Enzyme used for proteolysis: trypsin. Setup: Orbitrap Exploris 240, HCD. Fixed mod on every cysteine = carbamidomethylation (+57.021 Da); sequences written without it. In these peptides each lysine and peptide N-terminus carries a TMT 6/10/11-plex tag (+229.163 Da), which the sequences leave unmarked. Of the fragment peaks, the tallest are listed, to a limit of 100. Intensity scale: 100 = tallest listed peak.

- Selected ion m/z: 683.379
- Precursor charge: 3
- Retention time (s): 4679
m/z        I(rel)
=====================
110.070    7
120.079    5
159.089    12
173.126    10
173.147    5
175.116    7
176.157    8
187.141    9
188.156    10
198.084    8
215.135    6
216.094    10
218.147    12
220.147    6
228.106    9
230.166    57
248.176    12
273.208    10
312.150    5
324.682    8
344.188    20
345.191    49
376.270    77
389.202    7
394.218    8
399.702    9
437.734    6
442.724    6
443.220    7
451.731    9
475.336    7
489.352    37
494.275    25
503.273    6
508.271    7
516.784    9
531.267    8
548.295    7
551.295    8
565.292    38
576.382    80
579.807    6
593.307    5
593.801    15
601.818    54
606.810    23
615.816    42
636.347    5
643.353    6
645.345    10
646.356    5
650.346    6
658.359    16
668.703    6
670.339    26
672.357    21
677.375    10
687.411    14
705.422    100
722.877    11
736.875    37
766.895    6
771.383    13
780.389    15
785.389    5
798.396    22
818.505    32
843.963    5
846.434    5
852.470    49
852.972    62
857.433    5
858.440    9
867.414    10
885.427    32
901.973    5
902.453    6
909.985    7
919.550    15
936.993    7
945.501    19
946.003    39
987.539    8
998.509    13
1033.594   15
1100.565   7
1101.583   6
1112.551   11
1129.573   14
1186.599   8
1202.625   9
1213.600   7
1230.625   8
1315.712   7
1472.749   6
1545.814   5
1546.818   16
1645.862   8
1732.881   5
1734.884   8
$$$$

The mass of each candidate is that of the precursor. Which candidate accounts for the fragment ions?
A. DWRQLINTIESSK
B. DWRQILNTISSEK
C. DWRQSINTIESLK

DWRQSINTIESLK, listed as C.

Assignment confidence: 0.99
Fragment ions:
376.270 → y1+ +K
489.352 → y2+ +L
576.382 → y3+ +S
705.422 → y4+ +E
818.505 → y5+ +I
919.550 → y6+ +T
1033.594 → y7+ +N
852.470 → y12++
345.191 → b1+ +D
531.267 → b2+ +W
344.188 → b3++ +R
902.453 → b5+ +QS
451.731 → b5++
508.271 → b6++ +I
1129.573 → b7+ +N
565.292 → b7++
1230.625 → b8+ +T
615.816 → b8++
672.357 → b9++ +I
1472.749 → b10+ +E
736.875 → b10++
780.389 → b11++ +S
687.411 → y4-H2O+
843.963 → y12-NH3++
670.339 → b3-NH3+
798.396 → b4-NH3+
399.702 → b4-NH3++
885.427 → b5-NH3+
442.724 → b5-H2O++
443.220 → b5-NH3++
998.509 → b6-NH3+
1112.551 → b7-NH3+
1213.600 → b8-NH3+
606.810 → b8-H2O++
771.383 → b11-H2O++
503.273 → a2+
1101.583 → a7+
1202.625 → a8+
677.375 → precursor-H2O+++
187.141 → int(TI-CO)
198.084 → int(QS-H2O)
215.135 → int(TI)
216.094 → int(QS)
159.089 → immonium W
230.166 → intact tag
852.972 → y12++ 13C